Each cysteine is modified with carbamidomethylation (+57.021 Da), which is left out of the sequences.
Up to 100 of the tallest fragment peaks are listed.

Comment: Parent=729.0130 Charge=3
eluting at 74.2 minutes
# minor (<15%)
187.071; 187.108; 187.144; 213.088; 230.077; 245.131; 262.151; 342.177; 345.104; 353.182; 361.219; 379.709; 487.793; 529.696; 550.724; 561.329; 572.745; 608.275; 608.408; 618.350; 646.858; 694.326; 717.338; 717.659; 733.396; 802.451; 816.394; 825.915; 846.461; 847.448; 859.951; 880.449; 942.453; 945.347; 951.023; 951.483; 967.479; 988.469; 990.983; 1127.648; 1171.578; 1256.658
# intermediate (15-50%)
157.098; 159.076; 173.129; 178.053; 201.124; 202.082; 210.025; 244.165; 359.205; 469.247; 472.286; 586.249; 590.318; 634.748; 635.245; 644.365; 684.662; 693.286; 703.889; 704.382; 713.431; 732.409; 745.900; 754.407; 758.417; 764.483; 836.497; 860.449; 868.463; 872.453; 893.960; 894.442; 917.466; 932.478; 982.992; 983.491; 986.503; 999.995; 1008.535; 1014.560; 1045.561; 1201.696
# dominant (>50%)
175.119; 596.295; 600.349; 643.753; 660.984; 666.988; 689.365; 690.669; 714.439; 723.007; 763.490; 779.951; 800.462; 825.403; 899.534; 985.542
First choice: DAPDHQELNLDVSLQLPSR with a potassium ion in place of a proton (+37.956 Da) (unlocalised)
Posterior probability: 0.90
Source protein: Complement C3 (C3, P01024)
Protein positions: 1285-1303
Labelled peaks:
175.119	y1
262.151	y2
359.205	y3
472.286	y4
600.349	y5
713.431	y6
800.462	y7
899.534	y8
1014.560	y9
1127.648	y10
825.403	y14²⁺
893.960	y15²⁺
999.995	y17²⁺
690.669	y18³⁺
187.071	b2
529.696	b9²⁺
586.249	b10²⁺
643.753	b11²⁺
693.286	b12²⁺
342.177	y3-NH3
942.453	y16-H2O²⁺
990.983	y17-H2O²⁺
634.748	b11-H2O²⁺
635.245	b11-NH3²⁺
159.076	a2
723.007	parent-H2O³⁺

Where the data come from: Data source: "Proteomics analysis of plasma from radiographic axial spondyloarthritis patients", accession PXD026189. The specimen is from Homo sapiens. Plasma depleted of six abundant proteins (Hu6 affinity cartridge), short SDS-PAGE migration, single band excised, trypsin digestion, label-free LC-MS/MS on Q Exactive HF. Digest: trypsin. Tandem mass spectra were obtained on Q Exactive HF.